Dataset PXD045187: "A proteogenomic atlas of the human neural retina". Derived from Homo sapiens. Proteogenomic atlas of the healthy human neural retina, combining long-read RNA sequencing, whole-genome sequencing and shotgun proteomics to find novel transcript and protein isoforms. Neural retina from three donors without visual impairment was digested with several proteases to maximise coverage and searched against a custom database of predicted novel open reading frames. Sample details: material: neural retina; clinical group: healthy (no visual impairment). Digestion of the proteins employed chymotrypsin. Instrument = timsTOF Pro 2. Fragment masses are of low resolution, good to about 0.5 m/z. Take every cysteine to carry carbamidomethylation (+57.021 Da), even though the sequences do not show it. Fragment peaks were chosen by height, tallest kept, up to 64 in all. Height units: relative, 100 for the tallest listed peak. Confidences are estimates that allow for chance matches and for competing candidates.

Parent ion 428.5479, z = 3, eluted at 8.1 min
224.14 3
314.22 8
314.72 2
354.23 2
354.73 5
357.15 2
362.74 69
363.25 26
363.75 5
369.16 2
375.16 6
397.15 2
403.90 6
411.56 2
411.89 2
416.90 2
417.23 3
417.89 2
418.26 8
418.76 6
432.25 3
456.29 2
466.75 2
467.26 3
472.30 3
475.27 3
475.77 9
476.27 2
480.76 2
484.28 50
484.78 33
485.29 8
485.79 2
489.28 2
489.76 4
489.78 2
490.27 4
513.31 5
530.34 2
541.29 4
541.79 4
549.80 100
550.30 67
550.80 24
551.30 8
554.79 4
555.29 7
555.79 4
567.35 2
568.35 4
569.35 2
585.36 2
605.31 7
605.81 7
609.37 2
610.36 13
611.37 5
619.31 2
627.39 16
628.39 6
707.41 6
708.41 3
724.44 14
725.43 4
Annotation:
y_5 530.34
y_6 +P 627.39
y_6^2+ 314.22
y_7 +P 724.44
y_7^2+ 362.74
y_9^2+ +NE 484.28
y_10^2+ +M 549.80
y_6-NH3 610.36
y_8-H2O^2+ 418.26
y_6-NH3 M+1 611.37
y_6 M+1 628.39
y_7 M+1 725.43
Putative peptide: GQMNEPPGARAR
Confidence: near certain
Modified residues: none
Calculated monoisotopic mass: 1282.6201 Da
Explained intensity: 48%
Bond coverage: 5 of 11
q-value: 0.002
Measured neutral mass: 1282.622 Da
Residues the ladder does not order: G1-Q2, N4-E5, G8-R12